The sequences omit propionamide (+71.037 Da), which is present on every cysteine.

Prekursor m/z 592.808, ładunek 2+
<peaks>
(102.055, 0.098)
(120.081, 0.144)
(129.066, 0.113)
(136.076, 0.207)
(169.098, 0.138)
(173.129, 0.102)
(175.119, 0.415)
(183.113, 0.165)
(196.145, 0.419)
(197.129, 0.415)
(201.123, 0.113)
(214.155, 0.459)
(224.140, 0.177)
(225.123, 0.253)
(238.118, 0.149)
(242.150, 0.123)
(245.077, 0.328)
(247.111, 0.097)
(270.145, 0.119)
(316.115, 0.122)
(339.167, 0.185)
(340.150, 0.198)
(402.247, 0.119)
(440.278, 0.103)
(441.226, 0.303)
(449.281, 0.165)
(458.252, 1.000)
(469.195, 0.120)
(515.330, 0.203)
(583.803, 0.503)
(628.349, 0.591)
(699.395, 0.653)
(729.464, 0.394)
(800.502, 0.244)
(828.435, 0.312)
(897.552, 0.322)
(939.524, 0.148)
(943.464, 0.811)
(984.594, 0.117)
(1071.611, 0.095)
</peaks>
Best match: QLDEAGIPWR
Match confidence: 0.99
Mods: none
Formula: C53H81N15O16
Monoisotopic mass: 1183.5986 Da
Matched intensity: 57%
Bond coverage: 5 of 9
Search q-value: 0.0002
Interpreted peaks: Imm-E (102.055), int AG (129.066), y1 (175.119), a2 (214.155), b2-H2O (224.140), b2-NH3 (225.123), b2 (242.150), int DE (245.077), int DEA (316.115), b3-H2O (339.167), b3-NH3 (340.150), y3-NH3 (441.226), y3 (458.252), b4-NH3 (469.195), parent-H2O^2 (583.803), y6 (699.395), y7 (828.435), y8 (943.464)

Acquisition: Protein digestion was performed with trypsin. What were the spectra measured on? Q Exactive.